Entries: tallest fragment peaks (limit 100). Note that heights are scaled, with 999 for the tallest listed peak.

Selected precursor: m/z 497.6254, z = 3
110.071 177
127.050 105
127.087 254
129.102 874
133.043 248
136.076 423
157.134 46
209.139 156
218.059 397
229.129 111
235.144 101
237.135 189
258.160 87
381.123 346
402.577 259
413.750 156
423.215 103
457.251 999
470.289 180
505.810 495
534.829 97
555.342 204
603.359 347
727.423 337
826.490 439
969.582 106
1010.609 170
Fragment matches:
457.251 y4
229.129 y4^2
969.582 y9
534.829 y10^2 +V
603.359 y11^2 +H
402.577 y11^3
423.215 b3 +VWH
258.160 a2
110.071 H immonium
Peptide: VWHVVATLKPGQR, 0.90
Mass error: +1.7 ppm; Intensity explained: 31%; Cleavages seen: 4 of 12; Protein match: DUF1329 domain-containing protein (PP_0766, Q88PT2); Location: 346-358

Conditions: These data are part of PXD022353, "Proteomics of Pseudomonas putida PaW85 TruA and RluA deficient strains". The origin of the sample is Pseudomonas putida KT2440. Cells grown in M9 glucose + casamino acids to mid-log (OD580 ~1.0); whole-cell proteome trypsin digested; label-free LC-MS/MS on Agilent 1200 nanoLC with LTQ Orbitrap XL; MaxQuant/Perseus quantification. Sample conditions: strain: PaW85 (KT2440 isogenic); material: whole cells; genotype: truA deletion; medium: M9 glucose + casamino acids; time: mid-log phase. The proteins had been digested by trypsin. MS used: LTQ Orbitrap XL.